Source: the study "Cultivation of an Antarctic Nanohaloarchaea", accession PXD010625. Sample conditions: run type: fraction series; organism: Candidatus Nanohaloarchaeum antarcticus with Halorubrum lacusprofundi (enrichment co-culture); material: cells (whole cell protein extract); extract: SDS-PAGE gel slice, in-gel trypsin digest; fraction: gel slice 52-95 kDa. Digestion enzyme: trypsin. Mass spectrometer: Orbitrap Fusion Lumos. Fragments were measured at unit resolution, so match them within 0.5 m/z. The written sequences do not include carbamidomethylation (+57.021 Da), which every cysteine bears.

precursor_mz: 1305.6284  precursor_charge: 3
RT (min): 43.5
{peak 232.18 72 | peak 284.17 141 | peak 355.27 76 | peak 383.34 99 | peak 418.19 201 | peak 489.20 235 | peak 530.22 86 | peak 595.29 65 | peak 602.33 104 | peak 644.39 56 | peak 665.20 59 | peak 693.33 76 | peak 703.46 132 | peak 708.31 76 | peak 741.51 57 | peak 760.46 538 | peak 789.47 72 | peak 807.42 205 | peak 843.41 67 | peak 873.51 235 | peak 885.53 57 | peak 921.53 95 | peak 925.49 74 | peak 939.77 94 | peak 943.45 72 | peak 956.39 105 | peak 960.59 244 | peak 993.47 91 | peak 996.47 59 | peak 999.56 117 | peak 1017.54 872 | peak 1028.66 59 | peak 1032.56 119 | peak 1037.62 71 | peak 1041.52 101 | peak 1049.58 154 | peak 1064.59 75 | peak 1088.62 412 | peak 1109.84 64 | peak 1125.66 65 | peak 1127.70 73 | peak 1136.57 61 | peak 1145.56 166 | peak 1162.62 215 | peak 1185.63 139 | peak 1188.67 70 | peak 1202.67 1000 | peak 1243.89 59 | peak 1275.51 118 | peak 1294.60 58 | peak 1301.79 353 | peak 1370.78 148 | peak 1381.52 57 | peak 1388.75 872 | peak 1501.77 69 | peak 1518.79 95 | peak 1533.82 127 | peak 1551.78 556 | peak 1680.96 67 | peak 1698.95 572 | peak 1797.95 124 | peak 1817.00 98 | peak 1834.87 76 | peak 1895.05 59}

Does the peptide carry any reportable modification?
No modification to report.

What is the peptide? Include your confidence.
#1 YAGSTDLVNQILNEGDGSPADVFYSVNAGSLGTLAGEGR, probability 0.99

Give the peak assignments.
{"y2": 232.18, "y4": 418.19, "y5": 489.20, "b6": 595.29, "y6": 602.33, "y7": 703.46, "b7": 708.31, "y8": 760.46, "b8-18": 789.47, "b8": 807.42, "y9": 873.51, "b9": 921.53, "y10-17": 943.45, "y10": 960.59, "y11-18": 999.56, "y11": 1017.54, "b10": 1049.58, "y12": 1088.62, "b11-17": 1145.56, "b11": 1162.62, "y13-17": 1185.63, "y13": 1202.67, "y14": 1301.79, "y15-18": 1370.78, "y15": 1388.75, "b14-17": 1501.77, "b14": 1518.79, "y16-18": 1533.82, "y16": 1551.78, "y17-18": 1680.96, "y17": 1698.95, "y18": 1797.95, "b18": 1834.87, "y19-18": 1895.05}

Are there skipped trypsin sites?
Count: 0.